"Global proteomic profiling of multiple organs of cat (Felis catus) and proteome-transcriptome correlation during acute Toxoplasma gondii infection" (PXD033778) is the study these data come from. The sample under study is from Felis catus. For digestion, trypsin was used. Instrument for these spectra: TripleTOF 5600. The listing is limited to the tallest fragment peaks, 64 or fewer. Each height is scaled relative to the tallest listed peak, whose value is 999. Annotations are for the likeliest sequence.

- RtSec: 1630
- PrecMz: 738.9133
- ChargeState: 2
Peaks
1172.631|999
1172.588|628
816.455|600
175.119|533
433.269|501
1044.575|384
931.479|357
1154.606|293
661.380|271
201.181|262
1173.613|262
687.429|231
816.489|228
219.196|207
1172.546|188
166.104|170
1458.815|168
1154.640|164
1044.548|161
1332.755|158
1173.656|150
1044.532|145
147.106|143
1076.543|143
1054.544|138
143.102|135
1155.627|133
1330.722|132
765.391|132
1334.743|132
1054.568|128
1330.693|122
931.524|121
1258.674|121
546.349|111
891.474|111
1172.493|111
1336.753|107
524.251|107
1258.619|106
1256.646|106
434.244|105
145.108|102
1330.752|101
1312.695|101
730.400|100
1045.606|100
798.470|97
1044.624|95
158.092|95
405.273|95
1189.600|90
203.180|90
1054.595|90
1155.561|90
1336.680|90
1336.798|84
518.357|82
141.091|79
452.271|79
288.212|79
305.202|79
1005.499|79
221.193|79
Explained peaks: [(175.12, "y1 +R"), (816.46, "y7"), (931.48, "y8 +D"), (1044.58, "y9 +L"), (433.27, "b1 +(+304.21)-Q"), (546.35, "b2 +L"), (661.38, "b3 +D"), (891.47, "b5 +ET"), (1005.50, "b6 +N"), (1076.54, "b7 +A"), (158.09, "y1-17"), (1172.63, "b8-17"), (405.27, "a1"), (518.36, "a2"), (730.40, "prec-17^2+")]
Ranking:
- (+304.21)-QLDETNALLR, probable, 90%
Theoretical neutral mass: 1475.8251 Da
Matched intensity: 39%
Cleavages seen: 7 of 9
Protein's organism: Felis catus